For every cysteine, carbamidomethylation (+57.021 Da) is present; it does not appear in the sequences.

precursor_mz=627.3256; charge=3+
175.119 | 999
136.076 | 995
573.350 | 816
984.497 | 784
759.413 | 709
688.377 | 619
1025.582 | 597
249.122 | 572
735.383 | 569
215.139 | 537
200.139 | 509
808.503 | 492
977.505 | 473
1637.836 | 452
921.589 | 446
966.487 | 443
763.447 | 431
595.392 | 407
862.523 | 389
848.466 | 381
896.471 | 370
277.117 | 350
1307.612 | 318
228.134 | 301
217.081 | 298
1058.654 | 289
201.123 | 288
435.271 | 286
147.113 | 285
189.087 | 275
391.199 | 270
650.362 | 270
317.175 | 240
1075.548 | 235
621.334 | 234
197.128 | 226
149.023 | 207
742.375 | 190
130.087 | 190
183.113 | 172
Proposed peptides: {"ELLDRLEDHADWLVR": "90%"}
Elemental formula: C83H130N24O26; Mass error: -2.0 ppm; Intensity explained: 36%; Backbone bonds with an ion: 6 of 14; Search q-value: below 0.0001; Organism: Schistosoma mansoni; Neutral mass: 1878.955 Da
Peaks accounted for:
m/z 175.119: y1+
m/z 215.139: a2+
m/z 573.350: y4+
m/z 688.377: y5+
m/z 759.413: y6+
m/z 896.471: y7+
m/z 966.487: b8-H2O+
m/z 984.497: b8+
m/z 1307.612: b11+
m/z 1637.836: y13+

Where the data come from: Taxon: Schistosoma mansoni. Conditions of this sample: material: male posterior third (back end); time: adult, 45 days after mouse infection; sex: male. enzyme=trypsin.